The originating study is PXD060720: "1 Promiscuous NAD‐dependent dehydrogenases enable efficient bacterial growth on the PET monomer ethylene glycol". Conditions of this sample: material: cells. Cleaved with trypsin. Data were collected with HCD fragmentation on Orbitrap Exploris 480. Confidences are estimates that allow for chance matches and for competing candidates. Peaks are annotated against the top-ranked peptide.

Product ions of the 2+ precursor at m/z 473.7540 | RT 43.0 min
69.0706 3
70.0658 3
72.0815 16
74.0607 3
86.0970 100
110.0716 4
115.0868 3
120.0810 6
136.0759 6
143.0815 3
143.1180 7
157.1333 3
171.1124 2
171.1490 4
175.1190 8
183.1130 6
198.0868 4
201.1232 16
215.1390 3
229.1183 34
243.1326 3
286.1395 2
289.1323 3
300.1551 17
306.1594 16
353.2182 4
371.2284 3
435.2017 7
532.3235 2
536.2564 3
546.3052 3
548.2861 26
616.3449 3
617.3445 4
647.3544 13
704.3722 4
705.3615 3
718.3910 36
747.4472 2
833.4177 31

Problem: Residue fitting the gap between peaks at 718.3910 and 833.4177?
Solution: That is a gap of 115.0267, so it matches aspartate (D) (residue mass 115.0269).

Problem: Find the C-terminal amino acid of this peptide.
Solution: Arginine, written R.

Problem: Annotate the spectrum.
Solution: 175.12 (y1) | 306.16 (y2) | 435.20 (y3) | 548.29 (y4) | 647.35 (y5) | 718.39 (y6) | 833.42 (y7) | 229.12 (b2) | 300.16 (b3) | 289.13 (y2-NH3) | 201.12 (a2) | 143.12 (AV-CO internal) | 171.11 (AV internal) | 215.14 (IE-CO internal) | 243.13 (IE internal) | 286.14 (DAV internal) | 72.08 (immonium V) | 86.10 (immonium L/I)

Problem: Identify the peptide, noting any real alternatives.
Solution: IDAVIEMR, probability 0.99